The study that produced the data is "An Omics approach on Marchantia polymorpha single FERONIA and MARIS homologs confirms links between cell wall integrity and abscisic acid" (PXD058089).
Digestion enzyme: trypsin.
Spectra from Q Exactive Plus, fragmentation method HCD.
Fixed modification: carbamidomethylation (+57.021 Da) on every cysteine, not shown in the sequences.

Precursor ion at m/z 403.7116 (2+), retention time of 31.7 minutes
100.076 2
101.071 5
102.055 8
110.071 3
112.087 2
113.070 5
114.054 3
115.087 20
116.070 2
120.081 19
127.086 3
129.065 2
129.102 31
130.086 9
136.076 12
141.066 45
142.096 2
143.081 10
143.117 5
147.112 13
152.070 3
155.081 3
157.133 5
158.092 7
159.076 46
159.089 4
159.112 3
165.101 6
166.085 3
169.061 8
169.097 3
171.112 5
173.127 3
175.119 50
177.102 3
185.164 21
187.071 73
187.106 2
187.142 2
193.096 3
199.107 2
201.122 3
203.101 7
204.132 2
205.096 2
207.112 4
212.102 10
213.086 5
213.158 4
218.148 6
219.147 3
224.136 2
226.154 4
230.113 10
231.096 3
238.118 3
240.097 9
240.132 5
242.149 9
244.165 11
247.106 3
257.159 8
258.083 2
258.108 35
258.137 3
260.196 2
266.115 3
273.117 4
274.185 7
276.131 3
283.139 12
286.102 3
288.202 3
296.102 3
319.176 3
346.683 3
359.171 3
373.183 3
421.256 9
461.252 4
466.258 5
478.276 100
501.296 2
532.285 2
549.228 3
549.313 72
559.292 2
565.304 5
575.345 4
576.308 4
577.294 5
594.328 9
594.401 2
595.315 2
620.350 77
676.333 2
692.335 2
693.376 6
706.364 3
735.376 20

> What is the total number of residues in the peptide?
Number of residues: 8.

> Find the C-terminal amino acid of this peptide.
That is arginine (R).

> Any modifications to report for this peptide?
No, none to report.

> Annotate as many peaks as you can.
- y1 +R, 175.119
- y2 +V, 274.185
- y3 +F, 421.256
- y4 +G, 478.276
- y5 +A, 549.313
- y6 +A, 620.350
- y7 +D, 735.376
- b2 +AD, 187.071
- b3 +A, 258.108
- y1-NH3, 158.092
- y2-NH3, 257.159
- y4-NH3, 461.252
- y5-NH3, 532.285
- b2-H2O, 169.061
- b3-H2O, 240.097
- a2, 159.076
- a3, 230.113
- AG-CO internal, 101.071
- AA-CO internal, 115.087
- AG internal, 129.065
- AA internal, 143.081
- GF-CO internal, 177.102
- GF internal, 205.096
- immonium R-NH3, 112.087
- immonium F, 120.081

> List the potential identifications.
ADAAGFVR
Confidence: 0.99
Also possible: none

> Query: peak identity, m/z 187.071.
The ion b2 gives the peak at m/z 187.071; it corresponds to the first 2 residues (AD), charge 1+.

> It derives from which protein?
Exocyst complex component Sec3 PIP2-binding N-terminal domain-containing protein (MARPO_0013s0072, A0A2R6XIA7), residues 629 to 636.

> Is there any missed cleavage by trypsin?
None present.

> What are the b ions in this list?
b2 and b3.